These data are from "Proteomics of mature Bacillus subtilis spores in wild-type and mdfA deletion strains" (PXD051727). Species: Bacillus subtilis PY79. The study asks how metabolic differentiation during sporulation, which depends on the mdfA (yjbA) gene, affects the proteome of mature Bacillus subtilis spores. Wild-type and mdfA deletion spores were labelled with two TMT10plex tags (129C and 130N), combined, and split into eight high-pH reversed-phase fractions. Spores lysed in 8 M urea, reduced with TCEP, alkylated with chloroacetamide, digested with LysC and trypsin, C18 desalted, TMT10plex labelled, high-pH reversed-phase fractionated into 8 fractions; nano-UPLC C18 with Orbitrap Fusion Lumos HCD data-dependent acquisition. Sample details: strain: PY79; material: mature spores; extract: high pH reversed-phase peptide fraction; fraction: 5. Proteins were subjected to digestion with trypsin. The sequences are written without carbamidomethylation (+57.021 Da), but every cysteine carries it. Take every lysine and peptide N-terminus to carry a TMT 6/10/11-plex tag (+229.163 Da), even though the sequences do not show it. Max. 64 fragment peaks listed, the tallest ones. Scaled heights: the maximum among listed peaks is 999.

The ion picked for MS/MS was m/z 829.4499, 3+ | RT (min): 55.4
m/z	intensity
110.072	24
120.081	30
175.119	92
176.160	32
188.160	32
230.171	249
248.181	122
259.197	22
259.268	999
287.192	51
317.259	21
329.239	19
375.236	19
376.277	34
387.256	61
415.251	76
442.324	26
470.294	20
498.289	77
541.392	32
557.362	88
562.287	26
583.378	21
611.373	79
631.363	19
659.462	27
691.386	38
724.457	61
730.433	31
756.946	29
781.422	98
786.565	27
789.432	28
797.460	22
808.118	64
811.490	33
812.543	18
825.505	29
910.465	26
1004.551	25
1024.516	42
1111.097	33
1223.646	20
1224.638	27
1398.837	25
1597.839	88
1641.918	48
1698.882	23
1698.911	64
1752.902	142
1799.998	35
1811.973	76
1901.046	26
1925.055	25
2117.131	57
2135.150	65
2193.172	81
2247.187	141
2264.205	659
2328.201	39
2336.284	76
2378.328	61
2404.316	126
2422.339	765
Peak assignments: [(120.08, "Imm-F"), (175.12, "y1"), (230.17, "intact tag"), (259.20, "a1"), (287.19, "b1"), (375.24, "y3"), (387.26, "a2"), (415.25, "b2"), (498.29, "b3-CH4SO"), (562.29, "b3"), (611.37, "b4-CH4SO"), (691.39, "y10 2+"), (724.46, "b5-CH4SO"), (781.42, "y7"), (808.12, "precursor-CH4SO 3+"), (825.51, "b6-CH4SO"), (910.47, "y8"), (1024.52, "y9"), (1398.84, "b9-CH4SO"), (1597.84, "y12"), (1641.92, "b11-CH4SO"), (1698.88, "y13"), (1800.00, "b13-CH4SO"), (1811.97, "y14"), (1901.05, "b14-CH4SO"), (1925.06, "y15"), (2135.15, "b16-CH4SO")]
Proposed sequence: GQM(+15.99)ILTSEKNEGTTFSIR
Probability: 90%
PTMs: oxidation on M3
Chemical formula: C101[13C]8H182N26[15N]2O35S
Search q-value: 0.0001
Species: Bacillus subtilis